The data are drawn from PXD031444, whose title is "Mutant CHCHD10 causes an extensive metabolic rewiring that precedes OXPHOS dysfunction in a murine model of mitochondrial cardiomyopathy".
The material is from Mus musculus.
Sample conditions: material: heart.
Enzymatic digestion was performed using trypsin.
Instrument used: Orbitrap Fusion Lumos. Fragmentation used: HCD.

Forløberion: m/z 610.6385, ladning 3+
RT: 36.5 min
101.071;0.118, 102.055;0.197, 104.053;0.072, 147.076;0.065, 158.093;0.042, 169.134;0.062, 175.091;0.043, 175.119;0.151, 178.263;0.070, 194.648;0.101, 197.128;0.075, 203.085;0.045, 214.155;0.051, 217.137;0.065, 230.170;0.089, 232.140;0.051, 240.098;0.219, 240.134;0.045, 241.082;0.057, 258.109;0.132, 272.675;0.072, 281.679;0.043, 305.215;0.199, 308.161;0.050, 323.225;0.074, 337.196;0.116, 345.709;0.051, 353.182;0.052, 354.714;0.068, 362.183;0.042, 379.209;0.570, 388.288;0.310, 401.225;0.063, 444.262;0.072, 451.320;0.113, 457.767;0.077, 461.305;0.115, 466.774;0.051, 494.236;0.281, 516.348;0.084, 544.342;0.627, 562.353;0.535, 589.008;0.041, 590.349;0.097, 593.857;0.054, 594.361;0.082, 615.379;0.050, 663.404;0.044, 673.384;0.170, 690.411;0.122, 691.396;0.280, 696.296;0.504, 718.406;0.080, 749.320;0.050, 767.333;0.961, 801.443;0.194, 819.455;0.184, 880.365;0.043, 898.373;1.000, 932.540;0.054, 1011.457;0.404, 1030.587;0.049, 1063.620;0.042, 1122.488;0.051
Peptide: EK[+304.2071]EQLMASDDFGR
Probability: 99%
Mods: a TMTpro tag on K2
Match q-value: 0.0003
From protein: Spectrin alpha chain, non-erythrocytic 1 (Sptan1, P16546)
Species: Mus musculus
Observed mass: 1828.894 Da
Assignments: imm. Q (101.07) | a1 (102.06) | imm. M (104.05) | y1-NH3 (158.09) | internal MA-CO (175.09) | y1 (175.12) | internal MA (203.09) | y2 (232.14) | internal EQ-H2O (240.10) | internal EQ (258.11) | b2-H2O(2+) (272.68) | b2(2+) (281.68) | whole tag (305.22) | b3-H2O(2+) (337.20) | y3-NH3 (362.18) | y3 (379.21) | b4-H2O(2+) (401.23) | b5-H2O(2+) (457.77) | b5(2+) (466.77) | y4 (494.24) | b2-H2O (544.34) | b2 (562.35) | a3 (663.40) | b3-H2O (673.38) | internal K[+304.2071]EQ (690.41) | b3 (691.40) | y6 (696.30) | y7-H2O (749.32) | y7 (767.33) | b4-H2O (801.44) | b4 (819.46) | y8-H2O (880.37) | y8 (898.37) | b5 (932.54) | y9 (1011.46) | y10-NH3 (1122.49)